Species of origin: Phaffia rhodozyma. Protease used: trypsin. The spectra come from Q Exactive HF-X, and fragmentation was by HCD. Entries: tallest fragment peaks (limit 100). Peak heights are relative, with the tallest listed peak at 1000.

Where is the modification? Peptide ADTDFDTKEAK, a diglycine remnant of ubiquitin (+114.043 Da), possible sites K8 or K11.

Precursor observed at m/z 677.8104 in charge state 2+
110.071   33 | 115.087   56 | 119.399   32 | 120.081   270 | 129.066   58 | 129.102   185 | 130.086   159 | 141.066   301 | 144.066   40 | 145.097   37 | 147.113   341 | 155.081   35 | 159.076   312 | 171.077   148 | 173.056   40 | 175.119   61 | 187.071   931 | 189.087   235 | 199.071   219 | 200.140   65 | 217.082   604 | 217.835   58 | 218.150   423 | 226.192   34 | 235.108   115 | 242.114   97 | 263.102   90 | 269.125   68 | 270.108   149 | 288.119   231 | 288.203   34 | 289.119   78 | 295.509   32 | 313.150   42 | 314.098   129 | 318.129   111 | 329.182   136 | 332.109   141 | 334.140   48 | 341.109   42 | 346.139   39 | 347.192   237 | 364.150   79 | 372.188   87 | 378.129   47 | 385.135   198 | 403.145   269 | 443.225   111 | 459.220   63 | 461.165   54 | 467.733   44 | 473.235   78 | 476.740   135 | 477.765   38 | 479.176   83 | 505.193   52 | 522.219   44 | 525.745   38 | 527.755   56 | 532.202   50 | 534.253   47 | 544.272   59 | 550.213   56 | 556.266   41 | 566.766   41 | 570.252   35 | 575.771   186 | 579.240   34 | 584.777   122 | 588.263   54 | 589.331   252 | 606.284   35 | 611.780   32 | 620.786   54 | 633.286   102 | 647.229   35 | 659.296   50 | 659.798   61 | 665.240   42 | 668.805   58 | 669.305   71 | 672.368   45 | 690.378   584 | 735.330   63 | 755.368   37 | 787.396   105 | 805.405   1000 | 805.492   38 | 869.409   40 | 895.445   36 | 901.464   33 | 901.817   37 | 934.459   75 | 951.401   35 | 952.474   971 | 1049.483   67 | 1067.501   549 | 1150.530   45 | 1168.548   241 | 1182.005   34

Modification site K8, peptide ADTDFDTK[GG]EAK. The modification must be on K8, not on K11, to fit y1 at 147.113, y2 at 218.150 and y3 at 347.192.

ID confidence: high
Peak annotations: 147.113 y1, 218.150 y2, 347.192 y3, 589.331 y4, 690.378 y5, 805.405 y6, 952.474 y7, 476.740 y7(2+), 1067.501 y8, 534.253 y8(2+), 1168.548 y9, 584.777 y9(2+), 187.071 b2, 288.119 b3, 403.145 b4, 550.213 b5, 665.240 b6, 129.102 y1-H2O, 130.086 y1-NH3, 200.140 y2-H2O, 329.182 y3-H2O, 672.368 y5-H2O, 787.396 y6-H2O, 934.459 y7-H2O, 467.733 y7-H2O(2+), 1049.483 y8-H2O, 525.745 y8-NH3(2+), 1150.530 y9-H2O, 575.771 y9-H2O(2+), 633.286 y10-H2O(2+), 270.108 b3-H2O, 385.135 b4-H2O, 532.202 b5-H2O, 647.229 b6-H2O, 159.076 a2, 522.219 a5, 668.805 precursor-H2O(2+), 189.087 internal DT-CO, 199.071 internal DT-H2O, 217.082 internal DT, 235.108 internal DF-CO, 263.102 internal DF, 314.098 internal DTD-H2O, 332.109 internal DTD, 346.139 internal TDF-H2O, 364.150 internal TDF, 372.188 internal K[GG]E, 378.129 internal DFD, 443.225 internal K[GG]EA, 459.220 internal DTK[GG], 473.235 internal TK[GG]E, 479.176 internal DTDF, 544.272 internal TK[GG]EA, 588.263 internal DTK[GG]E, 606.284 internal FDTK[GG], 120.081 Imm-F, 669.305 precursor-H2O(2+) M+1